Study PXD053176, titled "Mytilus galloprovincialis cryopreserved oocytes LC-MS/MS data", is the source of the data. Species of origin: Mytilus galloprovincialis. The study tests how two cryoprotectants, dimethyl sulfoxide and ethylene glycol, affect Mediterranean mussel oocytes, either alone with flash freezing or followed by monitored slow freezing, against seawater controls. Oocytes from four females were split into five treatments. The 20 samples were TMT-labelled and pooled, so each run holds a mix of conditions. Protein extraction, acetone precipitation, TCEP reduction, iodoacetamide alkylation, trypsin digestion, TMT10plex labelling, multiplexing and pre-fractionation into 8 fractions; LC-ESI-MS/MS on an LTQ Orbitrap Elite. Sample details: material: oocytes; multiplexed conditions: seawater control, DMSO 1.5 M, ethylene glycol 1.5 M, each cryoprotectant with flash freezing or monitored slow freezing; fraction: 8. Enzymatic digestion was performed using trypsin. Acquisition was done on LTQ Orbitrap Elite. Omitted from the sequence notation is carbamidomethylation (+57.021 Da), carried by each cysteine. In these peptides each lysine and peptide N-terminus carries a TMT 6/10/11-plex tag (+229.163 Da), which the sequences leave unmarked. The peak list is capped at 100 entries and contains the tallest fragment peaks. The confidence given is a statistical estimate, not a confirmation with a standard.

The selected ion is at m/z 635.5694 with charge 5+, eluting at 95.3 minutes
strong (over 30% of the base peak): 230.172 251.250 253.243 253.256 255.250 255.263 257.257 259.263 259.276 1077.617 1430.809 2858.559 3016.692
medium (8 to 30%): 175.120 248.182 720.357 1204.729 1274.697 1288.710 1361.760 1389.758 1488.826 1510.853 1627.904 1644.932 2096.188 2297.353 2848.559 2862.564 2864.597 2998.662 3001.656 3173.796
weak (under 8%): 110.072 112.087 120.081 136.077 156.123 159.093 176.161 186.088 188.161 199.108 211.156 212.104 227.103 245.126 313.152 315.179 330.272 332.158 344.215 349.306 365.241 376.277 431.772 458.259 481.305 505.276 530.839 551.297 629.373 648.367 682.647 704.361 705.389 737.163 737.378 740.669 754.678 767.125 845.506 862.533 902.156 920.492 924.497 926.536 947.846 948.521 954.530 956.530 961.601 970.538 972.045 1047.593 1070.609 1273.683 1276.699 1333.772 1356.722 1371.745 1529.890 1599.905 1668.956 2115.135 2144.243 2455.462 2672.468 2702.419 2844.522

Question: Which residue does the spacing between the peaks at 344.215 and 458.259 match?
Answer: The gap equals 114.044 and corresponds to asparagine (N), which has a residue mass of 114.043.

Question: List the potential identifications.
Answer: {"NNFDKPNTVRVPEGSVVKGVSSR": 0.99}

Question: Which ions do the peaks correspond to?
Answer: 112.09: imm(R-NH3), 120.08: imm(F), 175.12: y1, 230.17: cleaved tag, 245.13: y2-NH3, 313.15: internal-PNT, 332.16: y3-NH3, 344.22: b1, 431.77: y6++, 458.26: b2, 481.31: y7++, 505.28: y5, 530.84: y8++, 629.37: y16+++, 705.39: b15+++, 720.36: b4, 845.51: y6-NH3, 862.53: y6, 961.60: y7, 1077.62: b5, 1204.73: y10, 1288.71: b7, 1333.77: y11, 1361.76: a8, 1371.75: b8-H2O, 1389.76: b8, 1488.83: b9, 1529.89: y13, 1627.90: b10-NH3, 1644.93: b10, 1668.96: y14-NH3

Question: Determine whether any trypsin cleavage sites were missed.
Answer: Yes, 2: after R10 and K18.